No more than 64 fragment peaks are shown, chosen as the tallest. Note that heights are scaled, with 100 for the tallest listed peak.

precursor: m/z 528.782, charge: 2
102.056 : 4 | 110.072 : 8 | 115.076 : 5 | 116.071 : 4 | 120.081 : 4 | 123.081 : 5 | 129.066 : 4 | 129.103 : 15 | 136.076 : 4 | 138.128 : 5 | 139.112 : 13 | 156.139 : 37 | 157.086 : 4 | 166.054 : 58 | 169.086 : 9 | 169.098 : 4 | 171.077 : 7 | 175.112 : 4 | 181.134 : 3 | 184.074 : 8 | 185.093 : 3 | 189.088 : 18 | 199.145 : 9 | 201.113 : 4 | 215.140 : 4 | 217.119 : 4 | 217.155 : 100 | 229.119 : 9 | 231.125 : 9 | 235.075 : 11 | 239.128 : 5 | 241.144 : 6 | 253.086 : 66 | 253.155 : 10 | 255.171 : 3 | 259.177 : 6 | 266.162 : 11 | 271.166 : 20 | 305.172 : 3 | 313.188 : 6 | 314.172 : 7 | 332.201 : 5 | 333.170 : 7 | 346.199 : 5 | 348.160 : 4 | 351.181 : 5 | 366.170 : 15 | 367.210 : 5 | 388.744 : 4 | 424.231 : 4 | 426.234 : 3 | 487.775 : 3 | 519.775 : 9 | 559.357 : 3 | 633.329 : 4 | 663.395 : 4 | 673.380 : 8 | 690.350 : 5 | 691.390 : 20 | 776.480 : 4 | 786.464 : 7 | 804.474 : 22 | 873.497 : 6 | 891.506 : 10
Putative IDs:
  KHTGPGILSM[+15.9949] (prob. 80%)
  KHTGPGLLSM[+15.9949] (prob. 15%)
Observed mass: 1055.549 Da
Marked peaks, taking the likeliest candidate:
- y1, 166.054
- y2, 253.086
- y3, 366.170
- y6, 633.329
- y7, 690.350
- b2, 266.162
- b3, 367.210
- b4, 424.231
- b7, 691.390
- b7 2+, 346.199
- b8, 804.474
- b9, 891.506
- y1-CH4SO, 102.056
- y2-CH4SO, 189.088
- y2-H2O, 235.075
- y3-H2O, 348.160
- b7-H2O, 673.380
- b8-H2O, 786.464
- b9-H2O, 873.497
- a7, 663.395
- a8, 776.480
- precursor-H2O 2+, 519.775
- Imm-H, 110.072

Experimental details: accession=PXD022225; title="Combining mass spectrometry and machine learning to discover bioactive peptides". The specimen is from Mus musculus. The sample: material: brain; strain: C57BL/KS; genotype: Lepr db/+; health: lean control; time: age 15 weeks. These peptides were analyzed without prior protease digestion. Fragment ions were generated by HCD.